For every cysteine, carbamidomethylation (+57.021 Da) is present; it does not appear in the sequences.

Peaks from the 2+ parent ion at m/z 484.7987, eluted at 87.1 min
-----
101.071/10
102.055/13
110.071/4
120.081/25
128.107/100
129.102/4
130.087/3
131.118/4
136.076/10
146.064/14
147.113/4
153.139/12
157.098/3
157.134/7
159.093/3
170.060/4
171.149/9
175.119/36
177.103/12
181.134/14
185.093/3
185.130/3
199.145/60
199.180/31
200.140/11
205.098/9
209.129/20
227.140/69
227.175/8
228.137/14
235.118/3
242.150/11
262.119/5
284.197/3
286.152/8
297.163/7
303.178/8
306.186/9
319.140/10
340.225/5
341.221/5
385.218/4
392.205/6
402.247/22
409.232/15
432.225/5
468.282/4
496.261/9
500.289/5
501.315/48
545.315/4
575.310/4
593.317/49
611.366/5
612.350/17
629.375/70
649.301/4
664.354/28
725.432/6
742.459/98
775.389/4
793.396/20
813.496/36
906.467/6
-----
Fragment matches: Q immonium (101.071) | a1 (128.107) | int AL-CO (157.134) | y1 (175.119) | int AL (185.130) | a2 (199.145) | int QV-CO (200.140) | b2-H2O (209.129) | b2 (227.140) | int QV (228.137) | int LQ (242.150) | y2-NH3 (286.152) | y2 (303.178) | b3 (340.225) | int LQV (341.221) | y3-NH3 (385.218) | y3 (402.247) | b4 (468.282) | y4 (501.315) | y5-NH3 (612.350) | y5 (629.375) | y6-NH3 (725.432) | y6 (742.459) | y7 (813.496)
Ranked matches:
1. (ac)-LALQVVQR (85%)
Formula: C43H77N13O12 | Calculated monoisotopic mass: 967.5815 Da | Precursor mass error: +1.4 ppm | Intensity explained: 63% | Backbone bonds with an ion: 7 of 7 | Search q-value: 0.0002 | Precursor neutral mass: 967.583 Da | Residues the ladder does not order: none

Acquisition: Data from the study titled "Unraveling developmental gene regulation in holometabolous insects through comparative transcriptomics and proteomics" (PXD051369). The sample material stems from Bombyx mori. Conditions of this sample: material: whole animal; time: pupa, day 3 post-pupation; stage: pupa. Protease: trypsin. Mass spectrometer: Orbitrap Exploris 480. Fragmentation method: HCD.